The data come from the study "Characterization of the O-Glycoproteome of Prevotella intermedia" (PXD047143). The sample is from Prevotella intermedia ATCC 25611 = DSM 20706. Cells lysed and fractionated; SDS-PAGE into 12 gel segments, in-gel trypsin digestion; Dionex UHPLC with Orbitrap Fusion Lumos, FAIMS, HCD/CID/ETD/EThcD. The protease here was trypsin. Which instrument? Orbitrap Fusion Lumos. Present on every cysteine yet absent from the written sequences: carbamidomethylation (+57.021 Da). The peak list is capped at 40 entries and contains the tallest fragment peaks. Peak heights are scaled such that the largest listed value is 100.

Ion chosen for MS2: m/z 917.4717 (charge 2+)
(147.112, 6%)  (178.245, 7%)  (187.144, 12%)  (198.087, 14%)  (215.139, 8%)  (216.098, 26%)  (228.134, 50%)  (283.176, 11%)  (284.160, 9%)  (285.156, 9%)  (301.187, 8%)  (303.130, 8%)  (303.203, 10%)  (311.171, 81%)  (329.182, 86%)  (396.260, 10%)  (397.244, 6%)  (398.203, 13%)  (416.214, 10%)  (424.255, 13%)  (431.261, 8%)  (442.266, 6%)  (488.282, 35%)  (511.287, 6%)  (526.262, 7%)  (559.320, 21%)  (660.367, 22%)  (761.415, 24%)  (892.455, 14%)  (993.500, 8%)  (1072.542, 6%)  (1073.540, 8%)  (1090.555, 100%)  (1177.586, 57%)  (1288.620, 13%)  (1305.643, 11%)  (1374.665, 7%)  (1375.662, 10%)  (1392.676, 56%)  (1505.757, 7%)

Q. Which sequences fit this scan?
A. INTISQSPTMTTAGQGVK
How sure: 0.99

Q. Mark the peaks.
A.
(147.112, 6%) [y1]  (178.245, 7%) [n/a]  (187.144, 12%) [internal TI-CO]  (198.087, 14%) [internal NT-H2O]  (215.139, 8%) [internal TI]  (216.098, 26%) [internal NT]  (228.134, 50%) [b2]  (283.176, 11%) [n/a]  (284.160, 9%) [n/a]  (285.156, 9%) [internal QGV]  (301.187, 8%) [a3]  (303.130, 8%) [internal SQS]  (303.203, 10%) [y3]  (311.171, 81%) [b3-H2O]  (329.182, 86%) [b3]  (396.260, 10%) [n/a]  (397.244, 6%) [n/a]  (398.203, 13%) [n/a]  (416.214, 10%) [internal NTIS]  (424.255, 13%) [b4-H2O]  (431.261, 8%) [y4]  (442.266, 6%) [b4]  (488.282, 35%) [y5]  (511.287, 6%) [b5-H2O]  (526.262, 7%) [n/a]  (559.320, 21%) [y6]  (660.367, 22%) [y7]  (761.415, 24%) [y8]  (892.455, 14%) [y9]  (993.500, 8%) [y10]  (1072.542, 6%) [y11-H2O]  (1073.540, 8%) [y11-H2O isotope]  (1090.555, 100%) [y11]  (1177.586, 57%) [y12]  (1288.620, 13%) [y13-NH3]  (1305.643, 11%) [y13]  (1374.665, 7%) [y14-H2O]  (1375.662, 10%) [y14-NH3]  (1392.676, 56%) [y14]  (1505.757, 7%) [y15]

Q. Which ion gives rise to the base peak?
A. That's y11 at m/z 1090.555, in other words the last 11 residues (PTMTTAGQGVK), charge 1+.